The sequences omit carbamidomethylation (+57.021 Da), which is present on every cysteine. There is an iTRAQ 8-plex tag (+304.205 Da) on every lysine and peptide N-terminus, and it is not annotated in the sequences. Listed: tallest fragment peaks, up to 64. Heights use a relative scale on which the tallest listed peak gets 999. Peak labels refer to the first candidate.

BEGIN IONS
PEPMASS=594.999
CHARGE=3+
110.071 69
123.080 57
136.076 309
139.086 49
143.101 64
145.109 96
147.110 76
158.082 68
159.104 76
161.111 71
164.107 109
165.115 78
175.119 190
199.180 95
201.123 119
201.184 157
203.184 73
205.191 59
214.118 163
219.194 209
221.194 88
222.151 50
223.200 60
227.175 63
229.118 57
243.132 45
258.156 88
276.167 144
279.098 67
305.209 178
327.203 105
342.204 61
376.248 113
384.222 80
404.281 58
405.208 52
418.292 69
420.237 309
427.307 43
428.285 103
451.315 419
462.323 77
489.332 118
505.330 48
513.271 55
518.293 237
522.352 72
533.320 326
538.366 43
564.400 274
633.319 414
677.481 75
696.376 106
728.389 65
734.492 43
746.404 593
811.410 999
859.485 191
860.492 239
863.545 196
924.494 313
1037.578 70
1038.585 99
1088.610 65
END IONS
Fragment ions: 811.410 b4+, 746.404 y6+, 633.319 y5+, 533.320 b2+, 924.494 b5+, 420.237 b1+, 136.076 immonium Y, 518.293 y4+, 859.485 y7+, 175.119 y1+, 305.209 intact tag, 276.167 y2+, 201.123 internal DI-CO, 696.376 b3+, 199.180 internal II-CO, 258.156 y2-H2O+, 1037.578 b6+, 279.098 internal YD, 728.389 y6-H2O+, 227.175 internal II, 342.204 internal DII, 229.118 internal DI, 405.208 y3+, 505.330 a2+, 243.132 internal IQ[Deamidated]
ID: DLYDIIIDIQ[Deamidated]TR
Match confidence: very high
PTMs: deamidation on Q10 | Monoisotopic mass: 1781.9718 Da | Share of listed intensity explained: 56% | From protein: Uncharacterized protein (PHATRDRAFT_47215, B7G2V7) | Protein's organism: Phaeodactylum tricornutum | Measured neutral mass: 1781.975 Da | Order taken from the database: none

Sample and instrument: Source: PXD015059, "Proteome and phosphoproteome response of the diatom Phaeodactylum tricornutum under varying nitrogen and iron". Sample origin: Phaeodactylum tricornutum. The sample: material: cells. Proteolysis was carried out with trypsin. The instrument was LTQ Orbitrap Velos.